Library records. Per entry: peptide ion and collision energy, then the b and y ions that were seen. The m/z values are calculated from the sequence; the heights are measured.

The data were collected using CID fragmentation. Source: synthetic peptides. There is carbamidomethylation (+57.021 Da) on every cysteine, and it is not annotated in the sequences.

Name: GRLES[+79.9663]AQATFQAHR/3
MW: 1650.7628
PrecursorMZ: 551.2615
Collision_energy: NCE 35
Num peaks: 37
175.119 16 y1
214.130 5 b2
228.632 4 b4(2+)
256.140 5 y4(2+)
312.178 48 y2
327.214 5 b3
329.675 31 y5(2+)
347.650 7 b6(2+)
380.198 48 y6(2+)
383.215 68 y3
411.679 10 b7(2+)
415.717 31 y7(2+)
447.197 29 b8(2+)
456.257 20 b4
479.746 21 y8(2+)
497.721 26 b9(2+)
511.274 100 y4
515.265 37 y9(2+)
571.255 5 b10(2+)
598.764 8 y10(2+)
623.255 6 b5
635.285 4 b11(2+)
658.342 97 y5
663.285 3 y11(2+)
670.803 15 b12(2+)
694.292 6 b6
719.827 9 y12(2+)
739.333 13 b13(2+)
759.390 78 y6
797.878 3 y13(2+)
822.351 28 b7
830.427 40 y7
893.388 19 b8
958.485 2 y8
994.435 3 b9
1141.504 1 b10
1340.599 2 b12

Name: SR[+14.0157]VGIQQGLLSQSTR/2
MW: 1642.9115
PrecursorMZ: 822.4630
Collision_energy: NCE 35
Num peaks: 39
258.156 2 b2
276.167 4 y2
357.224 2 b3
363.199 2 y3
392.227 2 b7(2+)
414.246 4 b4
431.243 6 y8(2+)
477.280 2 b9(2+)
491.257 10 y4
495.272 5 y9(2+)
527.330 7 b5
533.822 2 b10(2+)
559.302 3 y10(2+)
577.338 7 b11(2+)
578.289 32 y5
615.844 2 y11(2+)
641.367 5 b12(2+)
644.354 7 y12(2+)
655.389 11 b6
684.883 7 b13(2+)
691.373 21 y6
693.889 7 y13(2+)
735.407 8 b14(2+)
778.947 13 y14(2+)
783.447 14 b7
804.457 100 y7
840.469 5 b8
861.479 46 y8
953.553 21 b9
989.537 28 y9
1066.637 30 b10
1117.596 31 y10
1153.669 11 b11
1230.680 8 y11
1281.727 17 b12
1287.702 37 y12
1368.759 13 b13
1386.770 27 y13
1469.807 17 b14

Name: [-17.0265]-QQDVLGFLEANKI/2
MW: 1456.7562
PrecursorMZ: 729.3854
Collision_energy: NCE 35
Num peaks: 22
240.098 3 b2
260.197 11 y2
355.125 16 b3
374.240 6 y3
445.277 17 y4
446.250 3 y8(2+)
454.193 67 b4
567.277 71 b5
574.320 39 y5
624.299 35 b6
663.838 100 b12(2+)
687.404 40 y6
771.367 83 b7
834.472 8 y7
884.451 50 b8
891.493 66 y8
1004.578 33 y9
1013.494 25 b9
1084.531 19 b10
1103.646 1 y10
1198.574 16 b11
1326.669 15 b12

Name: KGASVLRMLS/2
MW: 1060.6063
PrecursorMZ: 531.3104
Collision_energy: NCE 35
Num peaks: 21
186.124 2 b2
219.134 2 y2
257.161 3 b3
344.193 3 b4
356.727 7 b7(2+)
403.234 2 y7(2+)
422.247 15 b8(2+)
438.752 7 y8(2+)
443.261 7 b5
467.263 2 y9(2+)
478.789 100 b9(2+)
506.276 11 y4
556.345 3 b6
619.360 29 y5
712.446 7 b7
718.428 16 y6
805.460 22 y7
843.487 6 b8
876.497 21 y8
933.519 88 y9
956.571 5 b9

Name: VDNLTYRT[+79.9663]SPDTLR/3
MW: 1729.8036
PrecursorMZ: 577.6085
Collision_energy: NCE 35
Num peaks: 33
175.119 2 y1
195.129 1 y3(2+)
215.103 13 b2
252.642 3 y4(2+)
288.203 2 y2
301.169 15 y5(2+)
329.146 14 b3
344.685 5 y6(2+)
389.251 8 y3
431.725 13 b7(2+)
435.192 1 y7(2+)
442.230 19 b4
504.278 11 y4
513.242 35 y8(2+)
522.232 8 b8(2+)
543.277 15 b5
565.748 99 b9(2+)
594.774 34 y9(2+)
601.330 24 y5
614.274 4 b10(2+)
645.298 100 y10(2+)
671.787 8 b11(2+)
688.362 13 y6
701.840 21 y11(2+)
706.341 3 b6
722.311 2 b12(2+)
758.861 99 y12(2+)
778.853 1 b13(2+)
816.375 36 y13(2+)
862.442 2 b7
869.376 3 y7
1025.478 6 y8
1130.488 2 b9